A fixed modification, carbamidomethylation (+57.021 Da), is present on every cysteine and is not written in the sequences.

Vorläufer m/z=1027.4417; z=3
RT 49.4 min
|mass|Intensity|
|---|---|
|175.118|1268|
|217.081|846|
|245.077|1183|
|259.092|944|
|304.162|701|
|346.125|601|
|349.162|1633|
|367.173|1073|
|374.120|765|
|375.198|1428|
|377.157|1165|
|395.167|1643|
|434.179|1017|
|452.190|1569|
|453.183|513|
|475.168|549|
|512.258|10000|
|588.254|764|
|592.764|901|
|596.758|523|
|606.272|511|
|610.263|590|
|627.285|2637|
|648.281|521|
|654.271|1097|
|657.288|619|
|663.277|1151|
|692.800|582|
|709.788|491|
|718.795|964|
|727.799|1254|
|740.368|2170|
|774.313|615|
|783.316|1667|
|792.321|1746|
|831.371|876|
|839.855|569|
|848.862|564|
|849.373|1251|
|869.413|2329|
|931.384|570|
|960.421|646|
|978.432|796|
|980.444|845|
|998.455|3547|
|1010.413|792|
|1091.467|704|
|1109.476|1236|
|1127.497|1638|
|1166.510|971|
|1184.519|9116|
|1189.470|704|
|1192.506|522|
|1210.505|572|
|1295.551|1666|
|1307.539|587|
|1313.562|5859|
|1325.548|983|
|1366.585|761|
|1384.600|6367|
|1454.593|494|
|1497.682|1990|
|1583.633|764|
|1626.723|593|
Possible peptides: {"EAGHGPGKDEMTDEELAEGEEEIDHAER": "firm"}
Elemental formula: C124H190N36O54S; Calculated monoisotopic mass: 3079.2949 Da; Precursor mass error: +2.7 ppm; Explained intensity: 95%; Backbone bonds with an ion: 21 of 27; Taxon: Mus musculus; Observed mass: 3079.303 Da; Order taken from the database: E1-H4, P6-G7, K8-E10
Explained peaks:
y1	175.118
int TD	217.081
int DE	245.077
int EE	259.092
y2	304.162
int TDE	346.125
int GHGP	349.162
a4	367.173
int DEE	374.120
y3	375.198
b4-H2O	377.157
b4	395.167
b5-H2O	434.179
b5	452.190
int TDEE	475.168
y4	512.258
b7-H2O	588.254
y10^2	592.764
b12-H2O^2	596.758
b7	606.272
y5-NH3	610.263
y5	627.285
y11-H2O^2	648.281
b13-H2O^2	654.271
y11^2	657.288
b13^2	663.277
y12^2	692.800
b14-H2O^2	718.795
b14^2	727.799
y6	740.368
b15-H2O^2	783.316
b15^2	792.321
b9-H2O	831.371
b16-H2O^2	839.855
b16^2	848.862
y7	869.413
b10-H2O	960.421
b10	978.432
y8-H2O	980.444
y8	998.455
b11-H2O	1091.467
b11	1109.476
y9	1127.497
y10-H2O	1166.510
y10	1184.519
b12-H2O	1192.506
b12	1210.505
y11-H2O	1295.551
b13-H2O	1307.539
y11	1313.562
b13	1325.548
y12-H2O	1366.585
y12	1384.600
b14	1454.593
y13	1497.682
b15	1583.633
y14	1626.723

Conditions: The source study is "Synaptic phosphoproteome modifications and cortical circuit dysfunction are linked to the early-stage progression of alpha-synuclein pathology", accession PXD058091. Species sampled: Mus musculus. Recorded for this sample: strain: C57; material: sensorimotor cortex homogenate; treatment: alpha-synuclein preformed fibrils; time: 3 months post-injection; extract: phosphopeptide enrichment (PolyMAC). Proteolysis was carried out with trypsin. Fragmentation by HCD; spectra measured on Orbitrap Fusion Lumos.